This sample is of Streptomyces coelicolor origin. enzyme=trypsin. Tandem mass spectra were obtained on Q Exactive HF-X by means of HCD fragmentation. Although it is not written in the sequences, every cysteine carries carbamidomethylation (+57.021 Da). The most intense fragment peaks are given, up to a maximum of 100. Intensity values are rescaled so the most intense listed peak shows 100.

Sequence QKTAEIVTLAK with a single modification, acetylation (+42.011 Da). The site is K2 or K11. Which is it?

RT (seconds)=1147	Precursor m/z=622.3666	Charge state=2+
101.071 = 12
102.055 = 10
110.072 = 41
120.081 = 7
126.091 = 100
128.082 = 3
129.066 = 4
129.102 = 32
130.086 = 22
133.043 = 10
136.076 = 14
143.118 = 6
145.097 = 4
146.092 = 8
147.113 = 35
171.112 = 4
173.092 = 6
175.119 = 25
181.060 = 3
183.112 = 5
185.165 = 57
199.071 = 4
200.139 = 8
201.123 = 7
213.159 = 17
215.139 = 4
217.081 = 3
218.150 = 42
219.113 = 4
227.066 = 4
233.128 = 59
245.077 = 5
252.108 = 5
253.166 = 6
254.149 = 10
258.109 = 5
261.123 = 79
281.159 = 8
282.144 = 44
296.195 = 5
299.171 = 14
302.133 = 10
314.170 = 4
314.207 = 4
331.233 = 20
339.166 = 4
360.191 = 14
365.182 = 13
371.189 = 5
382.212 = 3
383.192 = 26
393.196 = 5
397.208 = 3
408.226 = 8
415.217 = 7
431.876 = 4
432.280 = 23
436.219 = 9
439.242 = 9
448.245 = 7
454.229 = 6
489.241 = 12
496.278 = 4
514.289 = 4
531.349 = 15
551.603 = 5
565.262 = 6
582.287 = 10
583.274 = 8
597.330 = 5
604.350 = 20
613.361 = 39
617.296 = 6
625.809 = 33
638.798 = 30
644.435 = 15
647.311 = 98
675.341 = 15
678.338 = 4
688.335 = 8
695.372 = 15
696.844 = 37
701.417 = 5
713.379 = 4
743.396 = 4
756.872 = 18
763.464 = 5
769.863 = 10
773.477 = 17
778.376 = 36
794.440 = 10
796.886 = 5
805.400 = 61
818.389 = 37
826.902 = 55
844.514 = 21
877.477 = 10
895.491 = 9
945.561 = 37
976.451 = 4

The modified residue is K2: QK(ac)TAEIVTLAK. The signal assigned to y1 at 147.113, y2 at 218.150 and y9 at 945.561 is compatible with K2 and not with K11.

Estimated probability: 99%
Annotated peaks: 101.071 [a1], 102.055 [immonium E], 126.091 [immonium K(ac)-17], 129.102 [y1-18], 130.086 [y1-17], 143.118 [immonium K(ac)], 147.113 [y1], 200.139 [y2-18], 201.123 [y2-17], 218.150 [y2], 281.159 [b2-18], 282.144 [b2-17], 299.171 [b2], 302.133 [int TAE], 314.170 [int AEI], 314.207 [y3-17], 331.233 [y3], 382.212 [b3-18], 383.192 [b3-17], 415.217 [int TAEI], 432.280 [y4], 448.245 [b8-18(2+)], 454.229 [b4-17], 531.349 [y5], 582.287 [b5-18], 583.274 [b5-17], 613.361 [prec-18(2+)], 644.435 [y6], 695.372 [b6-18], 713.379 [b6], 773.477 [y7], 794.440 [b7-18], 844.514 [y8], 895.491 [b8-18], 945.561 [y9]